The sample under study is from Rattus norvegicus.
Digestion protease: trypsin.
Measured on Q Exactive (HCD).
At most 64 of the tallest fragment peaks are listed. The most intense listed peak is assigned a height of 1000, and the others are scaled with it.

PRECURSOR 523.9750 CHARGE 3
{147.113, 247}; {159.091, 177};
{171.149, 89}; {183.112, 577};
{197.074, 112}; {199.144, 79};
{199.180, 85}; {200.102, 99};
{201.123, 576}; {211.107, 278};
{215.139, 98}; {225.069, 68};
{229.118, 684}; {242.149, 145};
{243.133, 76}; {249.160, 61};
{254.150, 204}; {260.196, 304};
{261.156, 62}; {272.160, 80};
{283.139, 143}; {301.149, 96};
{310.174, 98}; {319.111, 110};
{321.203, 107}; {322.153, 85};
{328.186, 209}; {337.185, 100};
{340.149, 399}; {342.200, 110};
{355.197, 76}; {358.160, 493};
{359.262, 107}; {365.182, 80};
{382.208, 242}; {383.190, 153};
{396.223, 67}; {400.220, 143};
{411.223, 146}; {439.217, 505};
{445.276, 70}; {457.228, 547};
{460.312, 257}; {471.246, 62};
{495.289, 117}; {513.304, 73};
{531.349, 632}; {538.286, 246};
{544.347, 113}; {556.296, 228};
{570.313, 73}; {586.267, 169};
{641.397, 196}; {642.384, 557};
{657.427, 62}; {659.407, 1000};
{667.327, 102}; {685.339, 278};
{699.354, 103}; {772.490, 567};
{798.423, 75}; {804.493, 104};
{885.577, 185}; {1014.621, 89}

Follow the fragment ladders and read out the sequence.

In neutral form, the 3+ precursor at m/z 523.9750 has a mass of 1568.903 Da.

The y ions, taken from the C-terminus, build up from water plus a proton (19.018):
y1 147.113: +128.095 = K
y2 260.196: +113.083 = L/I
y3 359.262: +99.066 = V
y4 460.312: +101.050 = T
y5 531.349: +71.037 = A
y6 659.407: +128.058 = Q
y7 772.490: +113.083 = L/I
y8 885.577: +113.087 = L/I
y9 1014.621: +129.044 = E
How far from the last y ion to MH+? 555.29 = a gap that this step does not resolve

Reading the b ions from the N-terminus, with a proton (1.007) as the start:
b2 229.118: +228.111 = a gap that may be D + L/I, or E + V, or M + P (this step gives no order)
b3 358.160: +129.042 = E
b4 457.228: +99.068 = V
b5 556.296: +99.068 = V
b6 685.339: +129.043 = E
b7 798.423: +113.084 = L/I

That gives <gap 228.111>EVVELLQATVLK; these steps do not settle the rest. I and L are not distinguished.

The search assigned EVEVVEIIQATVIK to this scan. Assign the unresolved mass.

The gap of 228.111 is EV, calculated 228.111.
Its calculated mass is 1568.903 Da, and the precursor gives 1568.903.

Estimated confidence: near certain, 99%
What each peak is:
147.113  y1+
260.196  y2+
359.262  y3+
460.312  y4+
531.349  y5+
659.407  y6+
772.490  y7+
885.577  y8+
1014.621  y9+
229.118  b2+
358.160  b3+
457.228  b4+
556.296  b5+
685.339  b6+
798.423  b7+
641.397  y6-H2O+
642.384  y6-NH3+
321.203  y6-H2O++
211.107  b2-H2O+
340.149  b3-H2O+
439.217  b4-H2O+
538.286  b5-H2O+
667.327  b6-H2O+
201.123  a2+
171.149  internal-VV-CO
199.144  internal-VV
200.102  internal-QA
215.139  internal-EI-CO
242.149  internal-IQ
243.133  internal-EI
254.150  internal-ATV-H2O
272.160  internal-ATV
283.139  internal-QAT-H2O
301.149  internal-QAT
310.174  internal-VEV-H2O
328.186  internal-VEV
342.200  internal-VEI
400.220  internal-QATV